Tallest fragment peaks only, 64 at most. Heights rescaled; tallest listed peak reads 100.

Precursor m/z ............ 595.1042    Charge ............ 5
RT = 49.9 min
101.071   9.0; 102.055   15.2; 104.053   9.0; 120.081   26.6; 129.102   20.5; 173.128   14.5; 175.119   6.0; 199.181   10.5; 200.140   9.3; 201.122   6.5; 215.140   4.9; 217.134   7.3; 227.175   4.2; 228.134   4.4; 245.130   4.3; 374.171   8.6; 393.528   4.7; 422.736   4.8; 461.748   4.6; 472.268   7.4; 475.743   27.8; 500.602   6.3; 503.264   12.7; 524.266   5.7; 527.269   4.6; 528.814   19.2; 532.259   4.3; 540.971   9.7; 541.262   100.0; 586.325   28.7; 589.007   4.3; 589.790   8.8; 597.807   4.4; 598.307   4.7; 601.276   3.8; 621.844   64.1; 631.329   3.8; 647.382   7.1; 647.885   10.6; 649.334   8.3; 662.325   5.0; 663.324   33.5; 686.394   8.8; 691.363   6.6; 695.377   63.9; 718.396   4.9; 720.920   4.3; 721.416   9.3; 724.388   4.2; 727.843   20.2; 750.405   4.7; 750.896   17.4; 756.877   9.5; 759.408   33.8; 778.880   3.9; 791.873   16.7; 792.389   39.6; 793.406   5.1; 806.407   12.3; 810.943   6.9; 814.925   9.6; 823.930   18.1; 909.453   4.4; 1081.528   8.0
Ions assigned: b10++ at 541.262 | y11++ at 621.844 | y12++ at 695.377 | y13++ at 759.408 | b12++ at 663.324 | y10++ at 586.325 | b9++ at 475.743 | F immonium at 120.081 | b13++ at 727.843 | y9++ at 528.814 | y14++ at 823.930 | y13-NH3++ at 750.896 | b14++ at 791.873 | E immonium at 102.055 | y14-H2O++ at 814.925 | Q immonium at 101.071 | M immonium at 104.053 | b11++ at 589.790 | int. PFE at 374.171 | b10 at 1081.528 | y8++ at 472.268 | int. PF-CO at 217.134 | y1 at 175.119 | y21+++ at 793.406 | y7++ at 422.736 | y13-H2O++ at 750.405 | b11+++ at 393.528 | b10-H2O++ at 532.259 | int. PF at 245.130
Proposed sequence: HRDKGDLGAMPFEQFADLVAREIAER
Assignment confidence: high
PTMs: none
Chemical formula: C129H203N39O40S
Explained intensity: 67%
Bond coverage: 13 of 25
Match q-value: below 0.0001
Protein: Threonine--tRNA ligase (thrS, B2UMJ4)
Species: Akkermansia muciniphila

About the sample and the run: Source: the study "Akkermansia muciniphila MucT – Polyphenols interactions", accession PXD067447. Taxon: Akkermansia muciniphila ATCC BAA-835. Sample details: strain: MucT (ATCC BAA-835); material: cells; medium: basal medium; treatment: vehicle control; time: 21 h. The peptides come from proteins digested with trypsin. Tandem mass spectra were obtained on Orbitrap Exploris 480 by means of HCD fragmentation.